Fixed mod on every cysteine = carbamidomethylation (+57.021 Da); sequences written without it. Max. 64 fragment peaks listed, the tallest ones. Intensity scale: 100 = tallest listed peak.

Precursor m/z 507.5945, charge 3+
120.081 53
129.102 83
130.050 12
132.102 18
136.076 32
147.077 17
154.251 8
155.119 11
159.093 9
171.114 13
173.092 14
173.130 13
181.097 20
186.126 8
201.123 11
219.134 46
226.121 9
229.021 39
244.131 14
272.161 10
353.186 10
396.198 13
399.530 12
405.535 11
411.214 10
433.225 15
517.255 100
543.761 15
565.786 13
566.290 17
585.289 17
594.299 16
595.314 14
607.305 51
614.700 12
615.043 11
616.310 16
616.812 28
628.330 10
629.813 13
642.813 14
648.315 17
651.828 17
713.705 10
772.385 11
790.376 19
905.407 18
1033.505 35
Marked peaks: immonium F = 120.081; internal GL = 171.114; internal TA = 173.092; y2-H2O = 201.123; y2 = 219.134; b2-H2O = 226.121; b2 = 244.131; y3-H2O = 272.161; b9^2 = 517.255; b10^2 = 565.786; b10^2 13C = 566.290; y6-NH3 = 585.289; b11-H2O^2 = 607.305; b11^2 = 616.310; b12-H2O^2 = 642.813; b12^2 = 651.828; b7 = 772.385; b9 = 1033.505
First choice: KN(deam)GLSRDFNPTATV
P(correct): 85%
Modifications: deamidation on N2
Elemental formula: C65H105N19O23
Monoisotopic mass: 1519.7631 Da
Precursor mass error: -0.9 ppm
Intensity explained: 47%
Bonds covered: 6 of 13
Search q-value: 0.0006
Protein: Hexokinase-1 (HK1, P19367)
Position in protein: 48-61
Residues the ladder does not order: K1-N2, G3-D7, F8-N9, T13-V14

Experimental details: Organism: Homo sapiens. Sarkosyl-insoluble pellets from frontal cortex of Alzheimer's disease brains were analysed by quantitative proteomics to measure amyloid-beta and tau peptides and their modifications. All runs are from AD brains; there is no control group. The sample: material: frontal cortex; clinical group: Alzheimer's disease. The protease used was Lys-N. For these measurements the instrument was Orbitrap Eclipse and fragmentation was done by HCD.